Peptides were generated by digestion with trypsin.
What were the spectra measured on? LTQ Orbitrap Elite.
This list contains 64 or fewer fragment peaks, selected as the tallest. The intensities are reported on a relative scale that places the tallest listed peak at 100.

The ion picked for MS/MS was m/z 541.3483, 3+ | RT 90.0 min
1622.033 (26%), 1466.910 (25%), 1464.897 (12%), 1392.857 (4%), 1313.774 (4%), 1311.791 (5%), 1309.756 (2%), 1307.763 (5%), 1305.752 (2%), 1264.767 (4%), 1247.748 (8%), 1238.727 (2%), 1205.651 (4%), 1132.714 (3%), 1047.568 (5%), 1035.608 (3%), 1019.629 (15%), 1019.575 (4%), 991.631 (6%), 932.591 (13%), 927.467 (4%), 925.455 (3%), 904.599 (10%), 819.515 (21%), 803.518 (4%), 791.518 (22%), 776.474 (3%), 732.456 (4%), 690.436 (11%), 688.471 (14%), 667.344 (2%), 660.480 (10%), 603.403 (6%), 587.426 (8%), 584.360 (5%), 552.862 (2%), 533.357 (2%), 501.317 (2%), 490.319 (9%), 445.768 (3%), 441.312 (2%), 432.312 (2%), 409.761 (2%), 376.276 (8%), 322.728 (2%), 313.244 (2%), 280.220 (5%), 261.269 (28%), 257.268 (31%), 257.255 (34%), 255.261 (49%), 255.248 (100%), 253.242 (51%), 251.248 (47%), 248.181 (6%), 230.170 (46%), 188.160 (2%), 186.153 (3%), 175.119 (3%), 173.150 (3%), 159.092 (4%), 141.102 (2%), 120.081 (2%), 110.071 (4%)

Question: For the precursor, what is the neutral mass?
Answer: Subtract 1.00728 from the m/z and multiply the result by 3: 1621.023 Da.

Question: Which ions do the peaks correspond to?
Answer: y1 +K[+229.1629] = 376.276, y2 +N = 490.319, y3 +L = 603.403, y4 +S = 690.436, y5 +L = 803.518, y7 +TM = 1035.608, b1 +[+229.1629]-K[+229.1629] = 587.426, b2 +T = 688.471, b3 +M = 819.515, b4 +L = 932.591, b5 +S = 1019.629, b6 +L = 1132.714, b5-H2O²⁺ = 501.317, a2 = 660.480, a3 = 791.518, a4 = 904.599, a5 = 991.631, precursor = 1622.033, intact tag = 230.170

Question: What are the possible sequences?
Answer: [+229.1629]-K[+229.1629]TMLSLNK[+229.1629]
Match probability: 0.99